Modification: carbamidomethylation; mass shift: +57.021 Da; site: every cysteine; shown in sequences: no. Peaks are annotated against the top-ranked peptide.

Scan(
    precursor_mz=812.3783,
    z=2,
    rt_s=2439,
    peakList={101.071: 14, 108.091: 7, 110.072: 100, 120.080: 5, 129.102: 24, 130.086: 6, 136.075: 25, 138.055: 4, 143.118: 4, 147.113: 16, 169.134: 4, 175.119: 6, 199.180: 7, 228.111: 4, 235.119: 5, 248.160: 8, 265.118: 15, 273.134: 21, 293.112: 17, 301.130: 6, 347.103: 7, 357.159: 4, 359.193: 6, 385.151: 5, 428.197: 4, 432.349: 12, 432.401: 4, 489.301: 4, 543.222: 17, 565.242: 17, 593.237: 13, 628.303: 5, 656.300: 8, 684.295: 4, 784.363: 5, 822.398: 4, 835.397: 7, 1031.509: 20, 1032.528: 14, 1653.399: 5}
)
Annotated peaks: {"101.071": "Imm-Q", "110.072": "Imm-H", "129.102": "y1-H2O", "130.086": "y1-NH3", "136.075": "Imm-Y", "147.113": "y1", "235.119": "internal-HP", "248.160": "y2", "265.118": "a2", "273.134": "internal-YH-CO", "293.112": "b2", "301.130": "internal-YH", "347.103": "internal-CAD", "357.159": "internal-PVC", "359.193": "y3-NH3", "428.197": "internal-PVCA", "489.301": "y4", "543.222": "internal-PVCAD", "565.242": "a4", "593.237": "b4", "835.397": "y7", "1031.509": "y9"}
Candidate sequences:
1. YEYHPVCADLQTK, probability 99%
Elemental formula: C72H106N18O23S; Calculated mass: 1622.7399 Da; Bond coverage: 6 of 12; From protein: MICOS complex subunit Mic19 (Chchd3, Q9CRB9); Position in protein: 177-189; Precursor neutral mass: 1622.742 Da; Order not shown by the fragments: Y1-E2, Y3-H4, P5-V6, C7-D9, L10-Q11

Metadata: The sample was sourced from Mus musculus. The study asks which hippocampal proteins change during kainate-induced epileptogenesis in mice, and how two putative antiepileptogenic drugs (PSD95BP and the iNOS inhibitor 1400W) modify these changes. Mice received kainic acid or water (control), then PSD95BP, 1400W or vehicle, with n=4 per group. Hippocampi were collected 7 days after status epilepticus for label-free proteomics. Conditions of this sample: strain: C57BL/6J; material: hippocampus; time: 7 days after status epilepticus induction. The protein sample was treated with trypsin for digestion. Note that the instrument was Q Exactive.